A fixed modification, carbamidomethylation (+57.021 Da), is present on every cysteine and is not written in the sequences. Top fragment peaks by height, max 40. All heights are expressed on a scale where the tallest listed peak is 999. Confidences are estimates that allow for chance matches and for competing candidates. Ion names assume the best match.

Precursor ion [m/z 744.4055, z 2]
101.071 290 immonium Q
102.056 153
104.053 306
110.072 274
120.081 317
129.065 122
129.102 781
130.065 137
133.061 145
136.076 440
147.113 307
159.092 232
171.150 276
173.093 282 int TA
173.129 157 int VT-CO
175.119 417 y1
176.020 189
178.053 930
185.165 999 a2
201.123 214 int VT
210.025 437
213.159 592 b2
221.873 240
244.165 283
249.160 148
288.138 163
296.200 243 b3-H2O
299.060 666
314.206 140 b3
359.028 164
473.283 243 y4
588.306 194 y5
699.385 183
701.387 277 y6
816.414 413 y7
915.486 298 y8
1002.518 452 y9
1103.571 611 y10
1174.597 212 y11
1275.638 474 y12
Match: LVTATSVDLDQAVR
Conf.: 99%
Modifications: none
Precursor mass error: -1.8 ppm
Intensity explained: 49%
Cleavages seen: 10 of 13
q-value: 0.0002
Precursor neutral mass: 1486.796 Da

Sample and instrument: Digestion: trypsin. Mass spectrometer used: Orbitrap Fusion. The software merged each recognised isotope cluster into one peak at charge 1.